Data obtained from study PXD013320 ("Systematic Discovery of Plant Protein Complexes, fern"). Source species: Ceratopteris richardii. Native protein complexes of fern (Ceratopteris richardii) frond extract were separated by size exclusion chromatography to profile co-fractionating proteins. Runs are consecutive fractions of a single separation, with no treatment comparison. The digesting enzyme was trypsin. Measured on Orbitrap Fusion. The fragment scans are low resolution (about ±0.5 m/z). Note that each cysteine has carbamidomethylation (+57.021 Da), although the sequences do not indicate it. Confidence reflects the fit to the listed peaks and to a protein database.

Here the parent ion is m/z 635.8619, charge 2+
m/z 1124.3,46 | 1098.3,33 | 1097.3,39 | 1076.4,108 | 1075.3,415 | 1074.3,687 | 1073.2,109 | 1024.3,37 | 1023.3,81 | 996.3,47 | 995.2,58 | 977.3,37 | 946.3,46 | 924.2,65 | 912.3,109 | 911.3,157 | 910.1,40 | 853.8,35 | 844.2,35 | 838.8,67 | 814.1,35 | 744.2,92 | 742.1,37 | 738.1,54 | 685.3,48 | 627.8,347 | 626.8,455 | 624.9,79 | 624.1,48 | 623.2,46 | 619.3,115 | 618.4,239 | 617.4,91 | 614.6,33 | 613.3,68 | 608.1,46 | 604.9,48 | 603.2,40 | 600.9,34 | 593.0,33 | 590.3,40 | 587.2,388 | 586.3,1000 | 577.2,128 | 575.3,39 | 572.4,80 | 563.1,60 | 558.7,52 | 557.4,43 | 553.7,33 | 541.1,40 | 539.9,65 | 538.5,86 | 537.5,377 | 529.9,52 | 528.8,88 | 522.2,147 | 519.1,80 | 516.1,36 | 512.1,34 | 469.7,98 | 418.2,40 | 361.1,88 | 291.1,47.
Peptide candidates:
#1 VPPYERPALTK | secure, 98%
Theoretical neutral mass: 1269.7081 Da | Intensity explained: 47% | Protein match: monodehydroascorbate reductase (NADH) (KP509_35G042000, A0A8T2QGE2) | Protein positions: 98-108 | Species: Ceratopteris richardii | Precursor neutral mass: 1269.709 Da | Residues the ladder does not order: V1-P2, Y4-E5, P7-A8
Annotation:
361.1  y3
685.3  y6
977.3  y8
1074.3  y9
537.5  y9++
742.1  b6
1023.3  b9
1124.3  b10
577.2  y10-H2O++
586.3  y10++ or b5
626.8  precursor-H2O++
1024.3  b9 M+1
1075.3  y9 M+1